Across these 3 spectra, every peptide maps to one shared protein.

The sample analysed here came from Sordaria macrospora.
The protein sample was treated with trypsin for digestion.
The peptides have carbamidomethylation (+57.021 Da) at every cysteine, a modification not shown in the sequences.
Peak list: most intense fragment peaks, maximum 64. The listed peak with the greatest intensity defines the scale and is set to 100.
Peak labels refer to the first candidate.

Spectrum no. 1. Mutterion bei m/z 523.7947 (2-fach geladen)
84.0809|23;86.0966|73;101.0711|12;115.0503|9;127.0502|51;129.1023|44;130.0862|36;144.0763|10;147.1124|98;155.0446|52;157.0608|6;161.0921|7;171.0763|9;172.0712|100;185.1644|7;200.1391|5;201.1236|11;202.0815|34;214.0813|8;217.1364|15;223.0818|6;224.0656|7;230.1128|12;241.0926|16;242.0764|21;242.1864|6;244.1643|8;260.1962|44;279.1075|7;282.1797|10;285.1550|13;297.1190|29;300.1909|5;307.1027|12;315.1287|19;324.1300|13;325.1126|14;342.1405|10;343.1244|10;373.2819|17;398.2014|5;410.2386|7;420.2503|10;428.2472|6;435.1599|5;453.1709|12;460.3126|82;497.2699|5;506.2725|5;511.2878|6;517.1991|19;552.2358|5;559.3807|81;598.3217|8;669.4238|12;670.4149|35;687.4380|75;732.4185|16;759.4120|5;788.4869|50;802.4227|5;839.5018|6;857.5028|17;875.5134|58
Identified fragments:
mz,ion
147.1124,y1 +K
260.1962,y2 +I
373.2819,y3 +L
460.3126,y4 +S
559.3807,y5 +V
687.4380,y6 +Q
788.4869,y7 +T
875.5134,y8 +S
172.0712,b2 +GN
129.1023,y1-H2O
130.0862,y1-NH3
242.1864,y2-H2O
669.4238,y6-H2O
670.4149,y6-NH3
857.5028,y8-H2O
155.0446,b2-NH3
241.0926,b3-H2O
242.0764,b3-NH3
342.1405,b4-H2O
343.1244,b4-NH3
144.0763,a2
201.1236,int SL
202.0815,int NS
230.1128,int TQ
282.1797,int VSL-H2O
300.1909,int VSL
428.2472,int QVSL
84.0809,immonium K-NH3
86.0966,immonium L/I
101.0711,immonium Q
Peptide call: GNSTQVSLIK 99%

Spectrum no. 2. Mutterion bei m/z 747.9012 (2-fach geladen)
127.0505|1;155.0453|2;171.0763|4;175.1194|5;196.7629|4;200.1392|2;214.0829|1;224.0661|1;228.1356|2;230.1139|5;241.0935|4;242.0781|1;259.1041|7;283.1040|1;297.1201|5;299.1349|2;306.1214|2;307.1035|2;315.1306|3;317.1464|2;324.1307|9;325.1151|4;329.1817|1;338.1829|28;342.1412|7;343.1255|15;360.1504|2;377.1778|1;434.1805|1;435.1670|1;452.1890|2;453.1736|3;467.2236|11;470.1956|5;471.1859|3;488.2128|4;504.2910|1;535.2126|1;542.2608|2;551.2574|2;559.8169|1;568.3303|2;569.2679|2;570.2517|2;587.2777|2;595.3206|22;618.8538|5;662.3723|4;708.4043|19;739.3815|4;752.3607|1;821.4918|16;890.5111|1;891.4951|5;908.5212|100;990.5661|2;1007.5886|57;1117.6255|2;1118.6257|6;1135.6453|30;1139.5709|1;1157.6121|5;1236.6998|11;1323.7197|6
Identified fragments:
mz,ion
175.1194,y1 +R
338.1829,y2 +Y
467.2236,y3 +E
595.3206,y4 +K
708.4043,y5 +I
821.4918,y6 +L
908.5212,y7 +S
1007.5886,y8 +V
504.2910,y8 2+
1135.6453,y9 +Q
568.3303,y9 2+
1236.6998,y10 +T
618.8538,y10 2+
1323.7197,y11 +S
662.3723,y11 2+
259.1041,b3 +GNS
360.1504,b4 +T
488.2128,b5 +Q
587.2777,b6 +V
1157.6121,b11
890.5111,y7-H2O
891.4951,y7-NH3
990.5661,y8-NH3
1117.6255,y9-H2O
1118.6257,y9-NH3
559.8169,y9-NH3 2+
155.0453,b2-NH3
241.0935,b3-H2O
242.0781,b3-NH3
342.1412,b4-H2O
343.1255,b4-NH3
470.1956,b5-H2O
471.1859,b5-NH3
569.2679,b6-H2O
570.2517,b6-NH3
739.3815,prec-NH3 2+
200.1392,int QV-CO
228.1356,int QV
230.1139,int TQ
299.1349,int STQ-H2O
317.1464,int STQ
329.1817,int TQV
Peptide call: GNSTQVSLIKEYR 99%

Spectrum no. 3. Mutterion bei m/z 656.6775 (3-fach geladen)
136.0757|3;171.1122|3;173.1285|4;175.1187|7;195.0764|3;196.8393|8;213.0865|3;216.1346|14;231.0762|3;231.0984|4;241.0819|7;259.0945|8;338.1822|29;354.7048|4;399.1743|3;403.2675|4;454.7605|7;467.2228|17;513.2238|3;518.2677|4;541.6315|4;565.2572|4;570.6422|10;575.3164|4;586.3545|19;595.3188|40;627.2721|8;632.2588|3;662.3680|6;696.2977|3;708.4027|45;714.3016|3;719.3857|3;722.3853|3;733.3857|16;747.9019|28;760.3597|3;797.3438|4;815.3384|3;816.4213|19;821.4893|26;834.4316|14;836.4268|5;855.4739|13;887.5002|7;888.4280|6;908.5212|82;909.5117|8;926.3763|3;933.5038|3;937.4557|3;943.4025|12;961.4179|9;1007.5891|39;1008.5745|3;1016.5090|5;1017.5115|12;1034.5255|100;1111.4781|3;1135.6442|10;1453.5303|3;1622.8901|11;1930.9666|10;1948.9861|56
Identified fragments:
mz,ion
175.1187,y1 +R
338.1822,y2 +Y
467.2228,y3 +E
595.3188,y4 +K
708.4027,y5 +I
354.7048,y5 2+
821.4893,y6 +L
908.5212,y7 +S
454.7605,y7 2+
1007.5891,y8 +V
1135.6442,y9 +Q
662.3680,y11 2+ +ST
719.3857,y12 2+ +N
747.9019,y13 2+ +G
1622.8901,y14 +K
541.6315,y14 3+
855.4739,y15 2+ +S
570.6422,y15 3+
259.0945,b2 +EE
961.4179,b9
241.0819,b2-H2O
513.2238,b5-H2O
627.2721,b6-H2O
714.3016,b7-H2O
943.4025,b9-H2O
565.2572,b11-H2O 2+
231.0984,a2
216.1346,int SK
136.0757,immonium Y
Peptide call: EESKGNSTQVSLIKEYR 90%
Further peaks fit a co-eluting peptide: KVTSAVM[Oxidation]TVPTNFGDKQK/3 at m/z 656.35, with y3 403.2675, y5 575.3164, b6 586.3545, y6 722.3853, b7 733.3857, y7 836.4268, b9 933.5038, y9 1034.5255

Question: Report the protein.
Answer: 14-3-3 domain-containing protein (SMACR_00625, A0A8S8ZRF9).

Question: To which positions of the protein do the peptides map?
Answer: EESKGNSTQVSLIKEYR (69-85), GNSTQVSLIK (73-82), GNSTQVSLIKEYR (73-85).

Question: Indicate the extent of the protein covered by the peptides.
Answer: 6%, that is 17 of 262 residues.